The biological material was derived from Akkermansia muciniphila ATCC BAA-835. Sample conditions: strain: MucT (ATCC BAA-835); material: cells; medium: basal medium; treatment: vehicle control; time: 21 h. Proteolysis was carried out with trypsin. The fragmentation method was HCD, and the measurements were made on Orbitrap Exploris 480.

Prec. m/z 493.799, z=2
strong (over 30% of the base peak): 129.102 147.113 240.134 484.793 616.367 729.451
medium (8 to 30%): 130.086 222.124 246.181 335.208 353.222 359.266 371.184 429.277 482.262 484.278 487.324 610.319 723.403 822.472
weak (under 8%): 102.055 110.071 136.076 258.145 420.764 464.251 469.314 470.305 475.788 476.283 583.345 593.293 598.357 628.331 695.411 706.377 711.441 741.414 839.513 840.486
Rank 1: EKLEQLVK - 0.99
Mods: none
Matched intensity: 87%
Bond coverage: 7 of 7
Source protein: Thioredoxin domain (Amuc_1841, B2UN47)
Neutral mass: 985.583 Da
Order taken from the database: none
Peak annotations: y1 (147.113); y2 (246.181); y3 (359.266); y4 (487.324); y5 (616.367); y6 (729.451); y7++ (429.277); b2 (258.145); b5 (628.331); b6 (741.414); b7 (840.486); y1-H2O (129.102); y1-NH3 (130.086); y4-H2O (469.314); y5-H2O (598.357); y6-H2O (711.441); y7-NH3++ (420.764); b2-H2O (240.134); b3-H2O (353.222); b4-H2O (482.262); b5-H2O (610.319); b6-H2O (723.403); b7-H2O (822.472); a1 (102.055); precursor-H2O++ (484.793); internal LEQL (484.278)